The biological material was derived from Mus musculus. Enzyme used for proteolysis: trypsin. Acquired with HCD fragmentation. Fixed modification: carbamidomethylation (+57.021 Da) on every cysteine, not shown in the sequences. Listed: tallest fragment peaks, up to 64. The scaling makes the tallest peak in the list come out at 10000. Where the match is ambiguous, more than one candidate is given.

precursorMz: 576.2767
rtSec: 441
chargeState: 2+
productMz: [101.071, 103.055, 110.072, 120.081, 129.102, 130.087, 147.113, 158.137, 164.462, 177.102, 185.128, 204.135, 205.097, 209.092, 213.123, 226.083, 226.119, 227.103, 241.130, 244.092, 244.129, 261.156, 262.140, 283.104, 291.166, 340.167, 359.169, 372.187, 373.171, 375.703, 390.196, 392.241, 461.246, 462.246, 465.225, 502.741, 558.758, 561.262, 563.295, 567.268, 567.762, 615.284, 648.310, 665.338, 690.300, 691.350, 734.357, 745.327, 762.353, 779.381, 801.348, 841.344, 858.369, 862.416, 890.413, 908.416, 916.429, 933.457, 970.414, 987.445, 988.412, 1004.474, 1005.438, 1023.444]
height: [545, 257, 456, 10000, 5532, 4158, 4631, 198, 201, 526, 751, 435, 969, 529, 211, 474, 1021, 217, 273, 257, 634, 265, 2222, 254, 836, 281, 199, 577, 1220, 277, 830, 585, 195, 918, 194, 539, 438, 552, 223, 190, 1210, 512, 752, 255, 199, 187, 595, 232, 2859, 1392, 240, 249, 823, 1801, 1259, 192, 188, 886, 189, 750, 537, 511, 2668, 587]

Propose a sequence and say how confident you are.
FGTREGNQDK [99%]

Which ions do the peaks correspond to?
147.113: y1 | 262.140: y2 | 390.196: y3 | 561.262: y5 | 690.300: y6 | 1004.474: y9 | 502.741: y9 2+ | 205.097: b2 | 462.246: b4 | 648.310: b6 | 762.353: b7 | 890.413: b8 | 1005.438: b9 | 129.102: y1-H2O | 130.087: y1-NH3 | 244.129: y2-H2O | 372.187: y3-H2O | 373.171: y3-NH3 | 465.225: y8-H2O 2+ | 745.327: b7-NH3 | 988.412: b9-NH3 | 177.102: a2 | 734.357: a7 | 862.416: a8 | 567.268: parent-H2O 2+ | 567.762: parent-NH3 2+ | 244.092: int QD | 101.071: immonium Q | 120.081: immonium F

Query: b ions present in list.
b2, b4, b6, b7, b8 and b9.

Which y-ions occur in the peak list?
y1, y2, y3, y5, y6 and y9.